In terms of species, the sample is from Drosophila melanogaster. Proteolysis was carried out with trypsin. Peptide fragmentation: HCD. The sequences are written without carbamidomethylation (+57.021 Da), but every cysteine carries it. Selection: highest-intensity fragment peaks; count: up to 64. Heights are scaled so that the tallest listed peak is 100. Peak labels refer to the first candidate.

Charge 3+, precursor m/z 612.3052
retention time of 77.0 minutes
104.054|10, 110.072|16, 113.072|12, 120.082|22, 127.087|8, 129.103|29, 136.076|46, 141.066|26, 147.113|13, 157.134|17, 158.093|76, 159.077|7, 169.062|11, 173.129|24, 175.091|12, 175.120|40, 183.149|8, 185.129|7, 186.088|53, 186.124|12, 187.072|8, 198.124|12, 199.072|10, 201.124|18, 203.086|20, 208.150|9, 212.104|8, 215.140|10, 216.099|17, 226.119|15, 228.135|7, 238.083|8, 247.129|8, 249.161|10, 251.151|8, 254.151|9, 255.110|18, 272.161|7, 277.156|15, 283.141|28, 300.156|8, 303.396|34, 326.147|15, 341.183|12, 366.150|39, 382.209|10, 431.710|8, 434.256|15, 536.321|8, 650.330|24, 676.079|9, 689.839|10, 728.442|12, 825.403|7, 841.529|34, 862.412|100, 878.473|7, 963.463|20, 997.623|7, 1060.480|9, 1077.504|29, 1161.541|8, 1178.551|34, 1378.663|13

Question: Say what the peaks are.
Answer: 175.120: y1; 434.256: y3; 650.330: y5; 862.412: y7; 431.710: y7^2; 963.463: y8; 1077.504: y9; 1178.551: y10; 1378.663: y12; 689.839: y12^2; 186.088: b2; 1060.480: y9-NH3; 169.062: b2-NH3; 255.110: b3-H2O; 326.147: b4-H2O; 158.093: a2; 141.066: int. AS-H2O; 157.134: int. AI-CO; 159.077: int. AS; 173.129: int. IS-CO; 185.129: int. AI; 201.124: int. IS; 215.140: int. LT; 216.099: int. TN; 254.151: int. SAI-H2O; 272.161: int. SAI; 104.054: immonium M

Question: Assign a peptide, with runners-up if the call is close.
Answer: NASAISLTNTPDTDMKR
Match probability: 99%
Alternative assignments: none found

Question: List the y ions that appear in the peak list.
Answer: y1, y3, y5, y7, y8, y9, y10 and y12.

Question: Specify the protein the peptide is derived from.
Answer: Hydroxysteroid dehydrogenase-like protein 2 (Hsdl2, Q9VB10), residues 100 to 116.

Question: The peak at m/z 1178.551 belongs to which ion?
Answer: The peak at m/z 1178.551 is y10: the last 10 residues (TNTPDTDMKR), charge 1+.

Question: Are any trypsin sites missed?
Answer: 1: after K16.